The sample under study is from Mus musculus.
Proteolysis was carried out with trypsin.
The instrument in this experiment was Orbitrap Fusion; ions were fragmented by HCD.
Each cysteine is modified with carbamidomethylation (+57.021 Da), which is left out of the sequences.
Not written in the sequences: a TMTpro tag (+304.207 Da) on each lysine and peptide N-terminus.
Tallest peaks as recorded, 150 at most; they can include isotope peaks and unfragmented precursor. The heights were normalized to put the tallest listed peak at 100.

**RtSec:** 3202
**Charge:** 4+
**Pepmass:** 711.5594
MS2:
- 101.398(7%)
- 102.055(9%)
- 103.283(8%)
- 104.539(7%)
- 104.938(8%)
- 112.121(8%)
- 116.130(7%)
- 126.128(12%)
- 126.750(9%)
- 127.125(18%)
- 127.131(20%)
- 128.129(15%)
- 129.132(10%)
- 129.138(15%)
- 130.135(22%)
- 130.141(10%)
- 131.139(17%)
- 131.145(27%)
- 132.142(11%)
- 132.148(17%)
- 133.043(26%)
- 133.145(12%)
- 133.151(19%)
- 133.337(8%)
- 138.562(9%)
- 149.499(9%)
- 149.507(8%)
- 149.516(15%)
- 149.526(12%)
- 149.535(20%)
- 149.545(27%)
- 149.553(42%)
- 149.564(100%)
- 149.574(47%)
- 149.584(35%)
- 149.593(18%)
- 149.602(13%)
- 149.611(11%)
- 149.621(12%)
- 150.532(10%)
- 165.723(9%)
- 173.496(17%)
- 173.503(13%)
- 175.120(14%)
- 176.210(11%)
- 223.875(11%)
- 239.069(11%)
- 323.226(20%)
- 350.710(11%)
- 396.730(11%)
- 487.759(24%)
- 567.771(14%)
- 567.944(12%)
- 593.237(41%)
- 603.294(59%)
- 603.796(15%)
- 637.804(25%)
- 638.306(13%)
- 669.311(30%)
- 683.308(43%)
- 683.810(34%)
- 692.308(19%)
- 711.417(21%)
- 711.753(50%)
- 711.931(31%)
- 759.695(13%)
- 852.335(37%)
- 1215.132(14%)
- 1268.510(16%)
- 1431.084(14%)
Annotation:
* 102.06 = imm. E
* 126.13 = reporter
* 127.13 = reporter
* 127.13 = reporter
* 128.13 = reporter
* 129.13 = reporter
* 129.14 = reporter
* 130.14 = reporter
* 130.14 = reporter
* 131.14 = reporter
* 131.15 = reporter
* 132.14 = reporter
* 132.15 = reporter
* 133.04 = imm. C(cam)
* 133.15 = reporter
* 133.15 = reporter
* 175.12 = y1
* 487.76 = b6^2
* 567.77 = b7^2
* 593.24 = y4
* 603.29 = b8^2
* 603.80 = b8^2 M+1
* 683.31 = b9^2
* 683.81 = b9^2 M+1
* 692.31 = y5
* 852.34 = y6
* 1268.51 = y10
Candidates:
1. CLSTHACACPLTDAECVECER (strong, 90%)
Modifications: only the fixed ones | Formula: C106[13C]7H184N32[15N]2O41S5 | Monoisotopic mass: 2842.2137 Da | Precursor mass error: -1.8 ppm | Backbone bonds with an ion: 9 of 20 | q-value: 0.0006 | Protein match: Zinc finger protein 330 (Znf330, Q922H9) | Residues the ladder does not order: C1-A6, P10-L11, T12-E15, E18-E20